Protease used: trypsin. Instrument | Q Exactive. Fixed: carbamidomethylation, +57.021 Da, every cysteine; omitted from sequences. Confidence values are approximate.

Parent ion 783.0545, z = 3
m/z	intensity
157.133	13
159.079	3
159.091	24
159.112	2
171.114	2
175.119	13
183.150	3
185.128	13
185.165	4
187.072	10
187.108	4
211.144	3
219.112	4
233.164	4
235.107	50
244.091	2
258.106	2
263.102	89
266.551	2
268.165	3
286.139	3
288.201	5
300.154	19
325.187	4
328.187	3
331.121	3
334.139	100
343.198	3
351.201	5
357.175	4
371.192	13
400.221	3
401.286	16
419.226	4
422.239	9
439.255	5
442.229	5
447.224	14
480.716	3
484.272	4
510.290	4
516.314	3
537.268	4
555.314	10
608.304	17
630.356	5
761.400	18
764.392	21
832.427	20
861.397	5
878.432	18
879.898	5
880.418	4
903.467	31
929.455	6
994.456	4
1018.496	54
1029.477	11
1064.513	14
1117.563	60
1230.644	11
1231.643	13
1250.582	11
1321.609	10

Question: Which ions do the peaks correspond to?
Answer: 351.201 y3+, 422.239 y4+, 537.268 y5+, 608.304 y6+, 764.392 y8+, 878.432 y9+, 1064.513 y10+, 1250.582 y12+, 1321.609 y13+, 187.072 b2+, 300.154 b3+, 371.192 b4+, 484.272 b5+, 555.314 b6+, 861.397 y9-NH3+, 159.079 a2+, 343.198 a4+, 244.091 int. DAG, 258.106 int. ADA, 286.139 int. LGD, 357.175 int. ALGD, 159.091 Imm-W

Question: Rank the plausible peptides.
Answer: GELALALGDSVADAWNGVADAGFK
Confidence: almost certain

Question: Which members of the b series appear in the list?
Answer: b2, b3, b4, b5 and b6.

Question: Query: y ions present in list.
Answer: y3, y4, y5, y6, y8, y9, y10, y12 and y13.

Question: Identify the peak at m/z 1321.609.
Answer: The ion at m/z 1321.609 is y13+, corresponding to the last 13 residues (ADAWNGVADAGFK), charge 1+.